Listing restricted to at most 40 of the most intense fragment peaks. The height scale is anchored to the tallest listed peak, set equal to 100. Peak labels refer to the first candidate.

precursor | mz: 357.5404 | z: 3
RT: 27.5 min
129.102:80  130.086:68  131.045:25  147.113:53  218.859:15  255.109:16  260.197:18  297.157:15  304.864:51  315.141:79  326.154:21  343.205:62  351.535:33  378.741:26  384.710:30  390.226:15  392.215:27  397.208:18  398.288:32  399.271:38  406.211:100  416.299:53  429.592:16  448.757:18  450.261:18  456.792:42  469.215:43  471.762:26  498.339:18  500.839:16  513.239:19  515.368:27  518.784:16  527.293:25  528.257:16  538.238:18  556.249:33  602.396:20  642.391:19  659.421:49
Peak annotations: y1 +K at 147.113, y2 +I at 260.197, y3 +R at 416.299, y4 +V at 515.368, y5 +S at 602.396, y6 +G at 659.421, y7^2 +P at 378.741, y8^2 +R at 456.792, y8^3 at 304.864, b2 +(+43.01)-DR at 315.141, b4 +PG at 469.215, b5 +S at 556.249, b7^2 +VR at 406.211, y1-H2O at 129.102, y1-NH3 at 130.086, y3-H2O at 398.288, y3-NH3 at 399.271, y4-NH3 at 498.339, y6-NH3 at 642.391, b5-H2O at 538.238, b7-H2O^2 at 397.208, a1 at 131.045, prec-H2O^3 at 351.535
Top candidate: (+43.01)-DRPGSVRIK, 90%
Modifications: carbamylation on the N-terminus
Share of listed intensity explained: 72%
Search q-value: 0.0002
Protein's organism: Trichoplusia ni
Order not shown by the fragments: none

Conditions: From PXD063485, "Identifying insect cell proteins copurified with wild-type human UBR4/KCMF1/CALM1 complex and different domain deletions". The sample was sourced from Trichoplusia ni. Recorded for this sample: strain: High Five cells; material: purified recombinant human UBR4/KCMF1/CALM1 complex with copurified insect proteins; extract: HisTrap affinity and size-exclusion purification. Cleavage enzyme: trypsin. Spectra were acquired by HCD fragmentation; the instrument was Orbitrap Exploris 480.